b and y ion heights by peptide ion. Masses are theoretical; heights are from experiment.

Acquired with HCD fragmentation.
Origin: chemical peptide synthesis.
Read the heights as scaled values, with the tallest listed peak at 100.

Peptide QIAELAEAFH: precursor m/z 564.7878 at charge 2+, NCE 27
156.077:59.0 (y1)
242.150:53.0 (b2)
287.635:2.0 (y5++)
303.145:25.0 (y2)
313.187:13.0 (b3)
344.177:5.0 (y6++)
374.182:31.0 (y3)
408.698:4.0 (y7++)
442.230:9.0 (b4)
444.217:11.0 (y8++)
500.759:1.0 (y9++)
503.225:36.0 (y4)
555.314:4.0 (b5)
574.262:100.0 (y5)
626.351:1.0 (b6)
687.346:59.0 (y6)
816.389:21.0 (y7)
826.430:1.0 (b8)
887.426:70.0 (y8)
1000.510:3.0 (y9)

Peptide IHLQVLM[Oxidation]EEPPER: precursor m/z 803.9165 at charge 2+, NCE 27
175.119:9.0 (y1)
251.150:100.0 (b2)
364.234:54.0 (b3)
401.214:6.0 (y3)
492.293:25.0 (b4)
498.267:86.0 (y4)
591.361:34.0 (b5)
627.310:12.0 (y5)
678.845:7.0 (y11++)
704.445:15.0 (b6)
747.375:56.0 (y12++)
756.352:12.0 (y6)
851.481:7.0 (b7)
903.388:20.0 (y7)
980.523:8.0 (b8)
1016.472:37.0 (y8)
1109.566:35.0 (b9)
1115.540:26.0 (y9)
1206.619:3.0 (b10)
1243.599:37.0 (y10)
1356.683:60.0 (y11)
1432.714:3.0 (b12)

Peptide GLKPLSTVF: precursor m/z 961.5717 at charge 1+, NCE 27
299.208:3.0 (b3)
396.261:6.0 (b4)
453.234:3.0 (y4)
509.345:18.0 (b5)
596.377:21.0 (b6)
663.371:100.0 (y6)
697.424:24.0 (b7)
791.466:20.0 (y7)
796.493:62.0 (b8)

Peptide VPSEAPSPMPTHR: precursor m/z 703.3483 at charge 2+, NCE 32
175.119:6.0 (y1)
197.128:8.0 (b2)
284.160:4.0 (b3)
312.178:2.0 (y2)
369.689:5.0 (y6++)
413.203:12.0 (b4)
461.732:7.0 (y8++)
484.240:12.0 (b5)
497.250:5.0 (y9++)
510.278:14.0 (y4)
605.288:2.0 (y11++)
641.319:1.0 (y5)
653.814:23.0 (y12++)
668.325:1.0 (b7)
738.372:18.0 (y6)
825.404:9.0 (y7)
922.456:100.0 (y8)
993.493:19.0 (y9)
1122.536:7.0 (y10)
1209.568:20.0 (y11)
1306.621:3.0 (y12)

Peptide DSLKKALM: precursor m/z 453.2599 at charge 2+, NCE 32
150.058:100.0 (y1)
203.066:25.0 (b2)
263.142:17.0 (y2)
295.688:2.0 (y5++)
316.150:3.0 (b3)
322.192:2.0 (b6++)
352.230:20.0 (y6++)
378.734:8.0 (b7++)
395.746:39.0 (y7++)
462.274:28.0 (y4)
572.340:13.0 (b5)
590.369:47.0 (y5)
643.377:34.0 (b6)
703.453:15.0 (y6)
756.461:15.0 (b7)

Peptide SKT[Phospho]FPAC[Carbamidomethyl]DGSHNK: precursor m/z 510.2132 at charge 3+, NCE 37
147.113:26.0 (y1)
216.134:80.0 (b2)
261.156:47.0 (y2)
321.138:11.0 (b5++)
397.148:34.0 (b3)
398.215:35.0 (y3)
409.167:17.0 (y7++)
485.247:22.0 (y4)
493.211:63.0 (y9++)
542.268:84.0 (y5)
566.746:18.0 (y10++)
657.295:100.0 (y6)
817.326:74.0 (y7)
888.363:47.0 (y8)
985.416:46.0 (y9)

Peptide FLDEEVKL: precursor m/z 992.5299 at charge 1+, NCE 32
260.197:91.0 (y2)
261.160:23.0 (b2)
359.265:37.0 (y3)
376.187:74.0 (b3)
488.308:21.0 (y4)
505.229:67.0 (b4)
617.350:22.0 (y5)
634.272:100.0 (b5)
732.377:17.0 (y6)
733.340:45.0 (b6)